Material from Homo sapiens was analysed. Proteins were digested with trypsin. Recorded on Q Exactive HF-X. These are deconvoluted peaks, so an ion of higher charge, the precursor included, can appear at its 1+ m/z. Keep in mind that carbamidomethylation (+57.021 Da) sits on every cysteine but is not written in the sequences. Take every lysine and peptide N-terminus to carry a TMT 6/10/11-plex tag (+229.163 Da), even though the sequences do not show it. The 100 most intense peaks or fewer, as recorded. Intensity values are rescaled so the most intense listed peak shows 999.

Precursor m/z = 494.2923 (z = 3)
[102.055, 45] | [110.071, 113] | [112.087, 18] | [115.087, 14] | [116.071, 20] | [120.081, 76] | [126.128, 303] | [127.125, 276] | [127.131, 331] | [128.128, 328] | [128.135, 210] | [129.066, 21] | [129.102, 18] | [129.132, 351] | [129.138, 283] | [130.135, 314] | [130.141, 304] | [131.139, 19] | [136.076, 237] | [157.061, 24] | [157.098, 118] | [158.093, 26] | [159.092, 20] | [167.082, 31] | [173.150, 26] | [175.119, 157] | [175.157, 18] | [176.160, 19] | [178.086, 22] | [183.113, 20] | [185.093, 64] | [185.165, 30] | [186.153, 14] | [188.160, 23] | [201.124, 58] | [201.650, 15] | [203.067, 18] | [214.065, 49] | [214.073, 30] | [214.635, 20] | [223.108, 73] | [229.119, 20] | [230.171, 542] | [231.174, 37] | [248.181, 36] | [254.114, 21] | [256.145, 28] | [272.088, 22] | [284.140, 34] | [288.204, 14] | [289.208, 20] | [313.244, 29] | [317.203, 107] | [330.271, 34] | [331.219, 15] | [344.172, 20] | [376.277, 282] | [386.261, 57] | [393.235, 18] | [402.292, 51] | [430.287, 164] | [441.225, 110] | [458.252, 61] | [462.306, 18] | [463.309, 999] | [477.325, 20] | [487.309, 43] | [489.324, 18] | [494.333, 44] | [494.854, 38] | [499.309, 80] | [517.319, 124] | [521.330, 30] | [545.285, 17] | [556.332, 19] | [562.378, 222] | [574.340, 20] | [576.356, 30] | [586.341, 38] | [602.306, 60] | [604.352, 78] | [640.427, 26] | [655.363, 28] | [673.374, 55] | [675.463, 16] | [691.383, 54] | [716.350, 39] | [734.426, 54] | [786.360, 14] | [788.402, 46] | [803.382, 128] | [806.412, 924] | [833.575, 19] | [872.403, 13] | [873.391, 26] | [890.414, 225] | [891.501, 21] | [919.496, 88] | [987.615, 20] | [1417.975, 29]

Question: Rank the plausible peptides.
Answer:
#1 SISSSDLVSK (0.99)

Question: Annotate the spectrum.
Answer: reporter ion at 126.128, reporter ion at 127.125, reporter ion at 127.131, reporter ion at 128.128, reporter ion at 128.135, reporter ion at 129.132, reporter ion at 129.138, reporter ion at 130.135, reporter ion at 130.141, reporter ion at 131.139, internal IS-H2O at 183.113, internal IS at 201.124, internal SD at 203.067, internal DL at 229.119, intact tag at 230.171, intact tag+i at 231.174, a1 at 289.208, b1 at 317.203, y1 at 376.277, a2 at 402.292, b2 at 430.287, y2 at 463.309, a3 at 489.324, b3-H2O at 499.309, b3 at 517.319, y3 at 562.378, a4 at 576.356, b4-H2O at 586.341, b4 at 604.352, b5-H2O at 673.374, y4 at 675.463, b5 at 691.383, b6-H2O at 788.402, b6 at 806.412, a7 at 891.501, b7 at 919.496

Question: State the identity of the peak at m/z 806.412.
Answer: What appears at m/z 806.412 is b6, namely the first 6 residues (SISSSD), charge 1+.